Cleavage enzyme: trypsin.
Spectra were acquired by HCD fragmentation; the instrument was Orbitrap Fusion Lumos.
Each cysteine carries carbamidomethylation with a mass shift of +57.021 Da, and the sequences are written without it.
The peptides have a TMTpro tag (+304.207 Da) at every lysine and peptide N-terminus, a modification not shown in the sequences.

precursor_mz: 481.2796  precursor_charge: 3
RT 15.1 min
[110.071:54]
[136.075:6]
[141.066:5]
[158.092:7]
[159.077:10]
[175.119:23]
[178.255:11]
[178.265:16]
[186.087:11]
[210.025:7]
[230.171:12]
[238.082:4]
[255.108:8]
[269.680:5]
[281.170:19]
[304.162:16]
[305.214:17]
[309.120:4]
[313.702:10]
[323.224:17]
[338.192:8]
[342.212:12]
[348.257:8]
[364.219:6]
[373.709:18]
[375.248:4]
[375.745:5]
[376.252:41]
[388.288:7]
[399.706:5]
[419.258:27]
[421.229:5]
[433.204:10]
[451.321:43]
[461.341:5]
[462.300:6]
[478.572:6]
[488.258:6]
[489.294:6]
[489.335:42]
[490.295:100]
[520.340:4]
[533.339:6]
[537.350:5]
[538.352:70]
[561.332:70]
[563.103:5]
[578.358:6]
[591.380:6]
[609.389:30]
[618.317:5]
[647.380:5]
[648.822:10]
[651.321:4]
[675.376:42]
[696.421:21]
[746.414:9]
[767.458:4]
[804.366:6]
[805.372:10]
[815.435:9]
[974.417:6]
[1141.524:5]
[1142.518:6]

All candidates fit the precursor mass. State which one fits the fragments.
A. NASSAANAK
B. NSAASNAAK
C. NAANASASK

C fits best.

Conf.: high, 99%
Peaks accounted for:
y1+: 451.321
y2+: 538.352
y2++: 269.680
y3+: 609.389
y4+: 696.421
y5+: 767.458
b1+: 419.258
b2+: 490.295
b3+: 561.332
b4+: 675.376
b5+: 746.414
y2-H2O+: 520.340
y3-H2O+: 591.380
b6-H2O+: 815.435
a2+: 462.300
a3+: 533.339
a4+: 647.380
internal AS-H2O: 141.066
internal AN-CO: 158.092
internal AS: 159.077
internal AN: 186.087
tag ion: 305.214